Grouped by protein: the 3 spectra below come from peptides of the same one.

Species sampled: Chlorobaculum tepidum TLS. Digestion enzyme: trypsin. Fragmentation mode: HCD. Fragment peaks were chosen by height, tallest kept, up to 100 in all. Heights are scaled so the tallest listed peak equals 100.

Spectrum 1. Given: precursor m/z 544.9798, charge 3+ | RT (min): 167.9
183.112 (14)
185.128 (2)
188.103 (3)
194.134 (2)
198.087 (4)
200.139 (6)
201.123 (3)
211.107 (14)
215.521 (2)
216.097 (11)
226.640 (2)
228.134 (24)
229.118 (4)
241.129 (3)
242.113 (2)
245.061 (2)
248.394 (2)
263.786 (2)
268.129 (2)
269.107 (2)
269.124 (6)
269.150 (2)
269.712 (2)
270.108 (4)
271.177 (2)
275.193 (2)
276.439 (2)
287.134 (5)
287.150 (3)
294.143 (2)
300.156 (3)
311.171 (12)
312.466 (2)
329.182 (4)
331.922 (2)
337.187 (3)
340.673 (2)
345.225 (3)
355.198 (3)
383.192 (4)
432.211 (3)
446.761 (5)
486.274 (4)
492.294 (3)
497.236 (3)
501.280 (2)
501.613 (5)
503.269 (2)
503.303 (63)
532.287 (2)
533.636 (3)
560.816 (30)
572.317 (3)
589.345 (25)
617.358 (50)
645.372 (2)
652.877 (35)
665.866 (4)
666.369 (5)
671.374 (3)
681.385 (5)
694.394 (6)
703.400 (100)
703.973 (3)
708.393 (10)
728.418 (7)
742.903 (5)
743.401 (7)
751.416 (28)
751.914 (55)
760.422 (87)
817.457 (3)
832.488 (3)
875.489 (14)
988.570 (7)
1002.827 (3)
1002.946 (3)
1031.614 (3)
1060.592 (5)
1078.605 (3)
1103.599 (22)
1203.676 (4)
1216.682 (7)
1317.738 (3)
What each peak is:
345.225 → y3+ +GIR
492.294 → y4+ +F
589.345 → y5+ +P
446.761 → y7++ +FR
503.303 → y8++ +L
560.816 → y9++ +D
617.358 → y10++ +I
652.877 → y11++ +A
703.400 → y12++ +T
760.422 → y13++ +N
228.134 → b2+ +IN
329.182 → b3+ +T
271.177 → y2-NH3+
572.317 → y5-NH3+
728.418 → y6-NH3+
875.489 → y7-NH3+
988.570 → y8-NH3+
1103.599 → y9-NH3+
1216.682 → y10-NH3+
694.394 → y12-H2O++
751.416 → y13-H2O++
751.914 → y13-NH3++
211.107 → b2-NH3+
311.171 → b3-H2O+
383.192 → b4-NH3+
200.139 → a2+
185.128 → int AI
188.103 → int NT-CO
198.087 → int NT-H2O
201.123 → int ID-CO
216.097 → int NT
229.118 → int ID
269.124 → int NTA-H2O
287.134 → int NTA
300.156 → int AID
532.287 → int DLFR
Proposed peptide: INTAIDLFRPFGIR (prob. 99%)

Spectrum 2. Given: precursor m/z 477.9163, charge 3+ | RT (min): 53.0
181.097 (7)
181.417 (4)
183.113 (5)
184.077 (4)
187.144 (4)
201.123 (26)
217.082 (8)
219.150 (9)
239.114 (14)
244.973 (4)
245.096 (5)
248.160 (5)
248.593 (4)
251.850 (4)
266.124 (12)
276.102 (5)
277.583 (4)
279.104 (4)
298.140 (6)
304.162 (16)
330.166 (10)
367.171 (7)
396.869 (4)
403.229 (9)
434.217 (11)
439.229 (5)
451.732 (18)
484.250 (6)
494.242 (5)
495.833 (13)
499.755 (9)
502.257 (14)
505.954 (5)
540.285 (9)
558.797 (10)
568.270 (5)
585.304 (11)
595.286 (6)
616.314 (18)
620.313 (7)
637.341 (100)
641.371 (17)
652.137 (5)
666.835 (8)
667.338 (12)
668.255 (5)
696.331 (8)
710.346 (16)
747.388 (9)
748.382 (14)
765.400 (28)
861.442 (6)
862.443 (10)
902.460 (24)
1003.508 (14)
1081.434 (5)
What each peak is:
304.162 → y2+ +ER
403.229 → y3+ +V
540.285 → y4+ +H
637.341 → y5+ +P
765.400 → y6+ +Q
902.460 → y7+ +H
451.732 → y7++
1003.508 → y8+ +T
502.257 → y8++
558.797 → y9++ +L
616.314 → y10++ +D
666.835 → y11++ +T
201.123 → b2+ +VT
667.338 → b6+
620.313 → y5-NH3+
747.388 → y6-H2O+
183.113 → b2-H2O+
298.140 → b3-H2O+
217.082 → int TD
239.114 → int TH
266.124 → int HQ
330.166 → int TDL
367.171 → int THQ
Proposed peptide: VTDLTHQPHVER (prob. 99%)

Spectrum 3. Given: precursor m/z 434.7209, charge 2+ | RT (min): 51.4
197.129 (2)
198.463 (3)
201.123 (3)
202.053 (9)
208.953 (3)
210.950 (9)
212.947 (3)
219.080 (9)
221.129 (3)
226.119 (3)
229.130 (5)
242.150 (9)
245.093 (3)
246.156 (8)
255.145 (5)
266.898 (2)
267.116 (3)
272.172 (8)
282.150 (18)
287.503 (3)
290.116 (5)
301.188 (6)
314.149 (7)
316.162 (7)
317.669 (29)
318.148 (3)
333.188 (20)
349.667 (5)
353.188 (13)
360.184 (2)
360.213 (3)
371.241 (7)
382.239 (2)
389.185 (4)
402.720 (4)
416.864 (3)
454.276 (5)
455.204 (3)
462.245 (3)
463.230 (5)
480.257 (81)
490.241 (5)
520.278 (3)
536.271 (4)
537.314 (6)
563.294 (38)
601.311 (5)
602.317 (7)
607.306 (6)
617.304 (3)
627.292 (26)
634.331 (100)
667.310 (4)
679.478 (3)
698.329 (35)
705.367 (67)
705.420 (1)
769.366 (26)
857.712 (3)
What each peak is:
246.156 → y2+ +AR
333.188 → y3+ +S
480.257 → y4+ +F
627.292 → y5+ +M[Oxidation]
314.149 → y5++
698.329 → y6+ +A
349.667 → y6++
769.366 → y7+ +A
242.150 → b3+ +VAA
389.185 → b4+ +M[Oxidation]
229.130 → y2-NH3+
316.162 → y3-NH3+
462.245 → y4-H2O+
463.230 → y4-NH3+
563.294 → y5-CH4SO+
282.150 → y5-CH4SO++
634.331 → y6-CH4SO+
317.669 → y6-CH4SO++
705.367 → y7-CH4SO+
402.720 → parent-CH4SO++
290.116 → int AAM[Oxidation]
Proposed peptide: VAAM[Oxidation]FSAR (prob. 99%)

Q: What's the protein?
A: Acetolactate synthase small subunit (ilvN, Q8KER6).

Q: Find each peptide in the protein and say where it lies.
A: VAAMFSAR (19-26), VTDLTHQPHVER (73-84), INTAIDLFRPFGIR (131-144).

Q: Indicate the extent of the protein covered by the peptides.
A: They cover 21% of the protein, 34 of its 159 residues.